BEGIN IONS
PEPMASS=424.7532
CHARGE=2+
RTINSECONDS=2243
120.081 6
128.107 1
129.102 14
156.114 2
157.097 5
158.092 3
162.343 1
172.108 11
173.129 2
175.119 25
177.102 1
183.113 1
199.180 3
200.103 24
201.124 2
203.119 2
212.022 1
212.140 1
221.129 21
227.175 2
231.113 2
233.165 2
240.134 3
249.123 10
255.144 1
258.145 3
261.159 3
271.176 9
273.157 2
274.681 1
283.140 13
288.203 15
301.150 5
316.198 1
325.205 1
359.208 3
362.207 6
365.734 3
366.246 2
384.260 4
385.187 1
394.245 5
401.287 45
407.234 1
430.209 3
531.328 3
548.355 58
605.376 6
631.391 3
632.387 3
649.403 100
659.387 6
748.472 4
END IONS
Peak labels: 175.119 -> y1 | 288.203 -> y2 | 401.287 -> y3 | 548.355 -> y4 | 274.681 -> y4++ | 649.403 -> y5 | 325.205 -> y5++ | 748.472 -> y6 | 200.103 -> b2 | 301.150 -> b3 | 158.092 -> y1-NH3 | 271.176 -> y2-NH3 | 384.260 -> y3-NH3 | 531.328 -> y4-NH3 | 631.391 -> y5-H2O | 316.198 -> y5-H2O++ | 365.734 -> y6-H2O++ | 283.140 -> b3-H2O | 430.209 -> b4-H2O | 172.108 -> a2 | 273.157 -> a3 | 173.129 -> int(VT-CO) | 183.113 -> int(VT-H2O) | 199.180 -> int(LL-CO) | 201.124 -> int(VT) | 221.129 -> int(TF-CO) | 227.175 -> int(LL) | 231.113 -> int(TF-H2O) | 233.165 -> int(FL-CO) | 249.123 -> int(TF) | 261.159 -> int(FL) | 362.207 -> int(TFL) | 120.081 -> immonium F
Match: [+43.0058]-GVTFLLR 90%
PTMs: carbamylation on the N-terminus | Elemental formula: C39H65N11O10 | Share of listed intensity explained: 86% | Cleavages seen: 6 of 6 | Source protein: Alpha-1B-glycoprotein (A1BG, P04217) | Position in protein: 145-151 | Residues the ladder does not order: none

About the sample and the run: The sample originates from Homo sapiens. Sample conditions: material: serum; clinical group: HLA-conferred type 1 diabetes risk; time: time of delivery. Digestion protease: trypsin. Instrument: Q Exactive HF, HCD.